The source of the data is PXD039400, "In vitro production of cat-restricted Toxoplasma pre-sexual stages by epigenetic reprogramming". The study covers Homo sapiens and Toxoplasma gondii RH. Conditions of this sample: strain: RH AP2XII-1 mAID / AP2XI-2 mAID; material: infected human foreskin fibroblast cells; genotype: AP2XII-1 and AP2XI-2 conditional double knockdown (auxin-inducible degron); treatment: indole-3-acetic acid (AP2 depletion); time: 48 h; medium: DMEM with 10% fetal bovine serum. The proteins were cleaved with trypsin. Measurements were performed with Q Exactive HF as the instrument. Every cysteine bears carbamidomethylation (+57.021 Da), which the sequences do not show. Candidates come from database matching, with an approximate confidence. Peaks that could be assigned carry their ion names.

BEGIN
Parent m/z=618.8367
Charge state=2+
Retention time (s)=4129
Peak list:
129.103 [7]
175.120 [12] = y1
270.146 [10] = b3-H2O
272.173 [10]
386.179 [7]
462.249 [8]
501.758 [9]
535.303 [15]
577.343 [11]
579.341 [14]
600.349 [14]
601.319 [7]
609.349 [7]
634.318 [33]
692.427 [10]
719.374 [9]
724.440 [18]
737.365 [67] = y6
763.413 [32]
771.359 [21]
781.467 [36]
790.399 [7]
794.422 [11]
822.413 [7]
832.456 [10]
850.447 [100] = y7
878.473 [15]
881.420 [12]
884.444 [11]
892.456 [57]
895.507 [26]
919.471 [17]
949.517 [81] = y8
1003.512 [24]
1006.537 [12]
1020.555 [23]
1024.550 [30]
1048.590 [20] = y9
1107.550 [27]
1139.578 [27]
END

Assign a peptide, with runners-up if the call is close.
TSVVLCTSTLR
Confidence in the match: almost certain, 99%

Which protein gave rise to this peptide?
Phosphoglycerate mutase family protein (BN1205_018260, A0A125YNC5, Toxoplasma gondii), residues 179 to 189.